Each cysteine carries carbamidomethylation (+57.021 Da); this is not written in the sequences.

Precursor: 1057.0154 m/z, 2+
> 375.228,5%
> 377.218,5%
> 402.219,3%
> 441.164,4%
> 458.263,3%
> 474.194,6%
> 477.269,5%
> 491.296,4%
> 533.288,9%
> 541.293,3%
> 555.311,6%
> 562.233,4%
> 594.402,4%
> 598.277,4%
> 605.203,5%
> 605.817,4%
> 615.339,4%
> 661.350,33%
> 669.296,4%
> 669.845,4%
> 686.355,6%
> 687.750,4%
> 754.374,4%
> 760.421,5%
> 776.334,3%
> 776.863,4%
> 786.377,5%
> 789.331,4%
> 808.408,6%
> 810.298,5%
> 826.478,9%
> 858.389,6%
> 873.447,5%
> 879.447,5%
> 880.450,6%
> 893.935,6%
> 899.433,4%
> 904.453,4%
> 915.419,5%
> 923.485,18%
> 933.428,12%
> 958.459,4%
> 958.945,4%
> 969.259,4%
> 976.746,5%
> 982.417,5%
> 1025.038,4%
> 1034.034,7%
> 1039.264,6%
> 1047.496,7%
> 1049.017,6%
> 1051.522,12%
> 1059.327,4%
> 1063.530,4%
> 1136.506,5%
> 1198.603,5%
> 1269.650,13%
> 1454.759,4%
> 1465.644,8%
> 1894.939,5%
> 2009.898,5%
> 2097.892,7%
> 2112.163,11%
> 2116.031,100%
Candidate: IDVINMDNFQYVGASADLK
Posterior probability: 0.99
PTMs: none
Chemical formula: C93H145N23O31S
Precursor mass error: -1.7 ppm
Explained intensity: 22%
Cleavages seen: 9 of 18
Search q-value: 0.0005
Taxon: Mus musculus
Peptide ends: one end was not made by the enzyme
Order not shown by the fragments: I1-N5, D7-N8, G13-A14, S15-A16, D17-K19
Peaks accounted for: 375.228 -> y3 | 533.288 -> y5 | 661.350 -> y7 | 760.421 -> y8 | 923.485 -> y9 | 1051.522 -> y10 | 1198.603 -> y11 | 555.311 -> b5 | 686.355 -> b6 | 915.419 -> b8

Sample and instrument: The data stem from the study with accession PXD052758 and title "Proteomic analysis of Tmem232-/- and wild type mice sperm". Sample organism: Mus musculus. Experimental condition: material: sperm from caudal epididymis; time: 8 weeks old; multiplexed genotypes: Tmem232 knockout and wild type. The peptides result from digestion with trypsin. The data come from timsTOF Pro. Fragment m/z values are singly charged equivalents where a charge could be assigned, and as recorded otherwise.